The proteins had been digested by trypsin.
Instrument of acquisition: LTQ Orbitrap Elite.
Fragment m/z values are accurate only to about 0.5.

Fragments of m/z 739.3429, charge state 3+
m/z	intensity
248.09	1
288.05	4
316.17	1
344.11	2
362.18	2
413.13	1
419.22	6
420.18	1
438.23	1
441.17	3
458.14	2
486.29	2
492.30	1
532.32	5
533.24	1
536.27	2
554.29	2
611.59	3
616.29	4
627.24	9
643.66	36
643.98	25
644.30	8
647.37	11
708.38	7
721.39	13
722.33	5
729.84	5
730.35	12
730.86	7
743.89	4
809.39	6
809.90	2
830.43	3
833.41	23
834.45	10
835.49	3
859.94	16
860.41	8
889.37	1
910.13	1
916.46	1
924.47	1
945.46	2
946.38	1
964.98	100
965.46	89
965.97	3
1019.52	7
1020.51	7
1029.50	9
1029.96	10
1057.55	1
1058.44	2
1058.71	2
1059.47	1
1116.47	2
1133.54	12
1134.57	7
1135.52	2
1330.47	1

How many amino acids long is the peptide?
The peptide is 20 residues long.

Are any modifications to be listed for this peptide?
None to report.

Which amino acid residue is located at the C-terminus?
Arginine, symbol R.

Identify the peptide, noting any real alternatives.
1) SAEPITMAAIDQVMHEGMER (almost certain, 99%)

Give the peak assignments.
{"288.05": "b3", "611.59": "y16^3", "616.29": "y10^2", "643.66": "y17^3", "708.38": "y12^2", "729.84": "b14^2", "730.35": "b7", "743.89": "y13^2", "809.39": "y14^2", "859.94": "y15^2", "964.98": "y17^2", "1020.51": "y18-H2O^2", "1029.96": "y18^2", "1116.47": "y9"}

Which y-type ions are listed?
y9, y10, y12, y13, y14, y15, y16, y17 and y18.

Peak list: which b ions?
b3, b7 and b14.

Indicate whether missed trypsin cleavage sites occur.
Missed cleavages: none.

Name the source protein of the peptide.
Probable S-methyl-5'-thioinosine phosphorylase (BAE30_08330, A0A1E7YVE6), residues 215 to 234 (shared; other genes: 1).